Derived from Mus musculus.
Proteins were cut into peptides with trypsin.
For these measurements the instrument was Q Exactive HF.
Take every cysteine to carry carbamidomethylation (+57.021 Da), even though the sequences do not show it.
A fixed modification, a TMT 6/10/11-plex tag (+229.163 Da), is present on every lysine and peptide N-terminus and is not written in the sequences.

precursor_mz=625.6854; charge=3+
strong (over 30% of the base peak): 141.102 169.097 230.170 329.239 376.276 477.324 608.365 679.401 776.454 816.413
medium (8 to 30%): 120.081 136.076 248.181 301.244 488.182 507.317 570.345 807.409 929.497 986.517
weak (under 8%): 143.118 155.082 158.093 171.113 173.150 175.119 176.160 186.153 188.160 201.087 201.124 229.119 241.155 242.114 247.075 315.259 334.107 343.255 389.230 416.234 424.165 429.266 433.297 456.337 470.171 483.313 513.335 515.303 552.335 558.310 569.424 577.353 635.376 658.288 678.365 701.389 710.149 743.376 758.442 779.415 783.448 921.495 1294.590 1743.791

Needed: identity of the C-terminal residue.
K, that is, lysine.

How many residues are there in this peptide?
Its length is 14 residues.

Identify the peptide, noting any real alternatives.
VPGSMDLGIPAMTK
Match confidence: near certain
Close rivals: none in contention

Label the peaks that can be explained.
int PA-CO: 141.102
int LG-CO: 143.118
int PG: 155.082
int PA: 169.097
int LG: 171.113
int DL-CO: 201.124
int DL: 229.119
intact tag: 230.170
int PGS: 242.114
int MD: 247.075
a1: 301.244
b1: 329.239
int SMD: 334.107
y1: 376.276
y2: 477.324
b3: 483.313
int PGSMD: 488.182
b4-H2O: 552.335
b4: 570.345
y3: 608.365
y4: 679.401
b5: 701.389
y5-H2O: 758.442
y5: 776.454
b6: 816.413
b7: 929.497
b8: 986.517

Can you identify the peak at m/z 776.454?
That peak, m/z 776.454, is y5: the last 5 residues (PAMTK), charge 1+.